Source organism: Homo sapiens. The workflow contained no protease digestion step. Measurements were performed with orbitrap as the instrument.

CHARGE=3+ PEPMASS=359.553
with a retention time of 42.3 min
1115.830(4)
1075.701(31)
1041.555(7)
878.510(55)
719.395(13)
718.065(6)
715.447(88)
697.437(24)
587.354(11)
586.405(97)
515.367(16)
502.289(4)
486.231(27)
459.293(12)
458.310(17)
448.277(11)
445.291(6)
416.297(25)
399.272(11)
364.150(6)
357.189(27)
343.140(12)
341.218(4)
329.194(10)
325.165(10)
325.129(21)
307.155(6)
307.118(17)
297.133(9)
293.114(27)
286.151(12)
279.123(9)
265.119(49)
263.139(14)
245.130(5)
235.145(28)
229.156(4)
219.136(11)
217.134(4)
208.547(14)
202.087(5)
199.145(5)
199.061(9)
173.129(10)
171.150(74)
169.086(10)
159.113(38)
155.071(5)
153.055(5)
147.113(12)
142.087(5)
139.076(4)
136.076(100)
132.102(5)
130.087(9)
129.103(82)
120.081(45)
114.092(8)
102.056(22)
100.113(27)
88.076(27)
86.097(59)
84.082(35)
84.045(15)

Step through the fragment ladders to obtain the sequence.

The precursor appears at m/z 359.553 with charge 3+; its neutral mass is 1075.637 Da.

Beginning at water plus a proton (19.018), read the y ions from the C-terminus:
y1 147.113: +128.095 = K
y3 416.297: +269.184 = a gap (could be L/I + R, in either order)
y4 515.367: +99.070 = V
y5 586.405: +71.038 = A
y6 715.447: +129.042 = E
y7 878.510: +163.063 = Y
The gap from the last y ion to the whole peptide (MH+) is 198.13, which corresponds to tentatively V + V

So far the sequence reads <198.13>YEAV<269.184>K, with masses in place of the unread parts.

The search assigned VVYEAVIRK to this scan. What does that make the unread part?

- VV: calculated 198.137, observed 198.13
- IR: calculated 269.185, observed 269.184
The peptide's calculated mass is 1075.639 Da.

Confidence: 99%
Fragment ions: 84.045 immonium E-H2O, 84.082 immonium K-NH3, 86.097 immonium L/I, 102.056 immonium E, 129.103 y1-H2O, 130.087 y1-NH3, 136.076 immonium Y, 147.113 y1, 171.150 a2, 199.145 b2, 235.145 internal VY-CO, 263.139 internal VY, 265.119 internal YE-CO, 293.114 internal YE, 364.150 internal YEA, 399.272 y3-NH3, 416.297 y3, 515.367 y4, 586.405 y5, 697.437 y6-H2O, 715.447 y6, 878.510 y7